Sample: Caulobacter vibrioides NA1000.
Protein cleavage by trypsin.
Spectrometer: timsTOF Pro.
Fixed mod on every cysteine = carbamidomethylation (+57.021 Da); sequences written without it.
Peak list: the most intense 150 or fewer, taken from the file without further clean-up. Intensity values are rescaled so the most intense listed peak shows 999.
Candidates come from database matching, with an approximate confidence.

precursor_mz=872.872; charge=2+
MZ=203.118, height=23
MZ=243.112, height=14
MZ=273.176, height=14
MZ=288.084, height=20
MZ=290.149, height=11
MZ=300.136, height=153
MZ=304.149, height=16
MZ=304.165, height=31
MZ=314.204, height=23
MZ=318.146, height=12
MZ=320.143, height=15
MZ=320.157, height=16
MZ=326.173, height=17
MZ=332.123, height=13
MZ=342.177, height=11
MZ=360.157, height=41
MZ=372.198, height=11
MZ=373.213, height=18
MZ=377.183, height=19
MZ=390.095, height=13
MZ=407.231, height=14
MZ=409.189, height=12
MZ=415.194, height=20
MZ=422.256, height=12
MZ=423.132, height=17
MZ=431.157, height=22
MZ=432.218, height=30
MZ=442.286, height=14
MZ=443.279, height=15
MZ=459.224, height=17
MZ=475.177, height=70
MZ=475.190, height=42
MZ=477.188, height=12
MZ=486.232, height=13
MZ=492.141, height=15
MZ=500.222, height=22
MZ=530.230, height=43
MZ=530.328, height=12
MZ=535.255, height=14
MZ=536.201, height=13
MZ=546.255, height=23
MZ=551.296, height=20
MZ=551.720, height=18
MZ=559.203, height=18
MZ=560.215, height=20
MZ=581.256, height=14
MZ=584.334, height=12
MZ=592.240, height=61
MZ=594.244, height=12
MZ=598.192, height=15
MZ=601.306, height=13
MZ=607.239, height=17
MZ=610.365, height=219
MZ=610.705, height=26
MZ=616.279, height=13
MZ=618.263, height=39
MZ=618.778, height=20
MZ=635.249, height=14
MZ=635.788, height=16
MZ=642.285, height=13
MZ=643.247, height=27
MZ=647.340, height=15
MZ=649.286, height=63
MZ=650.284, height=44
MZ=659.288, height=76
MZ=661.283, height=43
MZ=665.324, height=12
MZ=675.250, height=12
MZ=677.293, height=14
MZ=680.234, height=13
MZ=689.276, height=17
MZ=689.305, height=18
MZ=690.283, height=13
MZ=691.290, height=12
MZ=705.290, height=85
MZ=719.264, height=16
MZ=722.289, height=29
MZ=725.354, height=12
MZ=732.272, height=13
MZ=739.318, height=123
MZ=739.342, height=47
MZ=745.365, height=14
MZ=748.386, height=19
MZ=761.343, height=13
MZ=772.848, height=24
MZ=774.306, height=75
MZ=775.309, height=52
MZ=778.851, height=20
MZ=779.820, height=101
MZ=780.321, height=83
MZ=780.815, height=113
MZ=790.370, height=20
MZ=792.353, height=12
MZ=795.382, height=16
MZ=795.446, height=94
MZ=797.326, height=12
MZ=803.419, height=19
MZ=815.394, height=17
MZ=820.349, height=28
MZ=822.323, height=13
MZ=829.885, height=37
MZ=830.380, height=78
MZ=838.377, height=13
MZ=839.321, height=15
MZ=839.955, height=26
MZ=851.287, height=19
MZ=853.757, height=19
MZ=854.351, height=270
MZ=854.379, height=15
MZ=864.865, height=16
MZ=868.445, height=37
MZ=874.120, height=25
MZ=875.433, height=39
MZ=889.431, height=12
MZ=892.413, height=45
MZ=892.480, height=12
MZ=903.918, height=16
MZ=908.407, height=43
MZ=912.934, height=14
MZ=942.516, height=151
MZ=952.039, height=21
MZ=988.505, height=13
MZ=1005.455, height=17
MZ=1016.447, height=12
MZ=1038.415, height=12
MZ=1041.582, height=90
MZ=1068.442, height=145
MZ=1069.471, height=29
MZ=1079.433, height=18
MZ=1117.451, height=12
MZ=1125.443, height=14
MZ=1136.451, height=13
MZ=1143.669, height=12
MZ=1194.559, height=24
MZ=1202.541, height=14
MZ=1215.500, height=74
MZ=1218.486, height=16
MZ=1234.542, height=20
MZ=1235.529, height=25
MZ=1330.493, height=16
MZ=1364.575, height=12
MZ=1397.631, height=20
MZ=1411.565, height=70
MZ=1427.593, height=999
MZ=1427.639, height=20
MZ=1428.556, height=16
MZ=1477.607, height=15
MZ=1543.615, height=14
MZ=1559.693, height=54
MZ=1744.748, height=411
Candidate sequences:
- VSMPDFDVDFCQER: 99%
Formula: C74H109N19O26S2 | Calculated monoisotopic mass: 1743.7233 Da | Bond coverage: 10 of 13 | Source protein: DNA polymerase III subunit alpha (dnaE1, B8GWS6) | Location: 400-413 | Protein's organism: Caulobacter vibrioides
Ions assigned:
290.15: a3
300.14: b3-H2O
304.17: y2
318.15: b3
360.16: internal-PDF
415.19: b4
423.13: internal-DFC
431.16: internal-SMPD
432.22: y3
530.23: b5
592.24: y4
659.29: b6-H2O
677.29: b6
689.28: internal-PDFDVD
690.28: internal-PDFDVD M+1
705.29: y11-H2O++
722.29: y5-NH3
739.32: y5
774.31: b7-H2O
775.31: b7-H2O M+1
779.82: y12++
780.32: y12++ M+1
854.35: y6
1068.44: y8
1215.50: y9
1427.59: y11
Probable second peptide in the scan: YTAGGEQENQGVELTVFGQPAPGLR, charge 3, m/z 873.43; its peaks: y6 610.37, y8 795.45, y9 942.52, y10 1041.58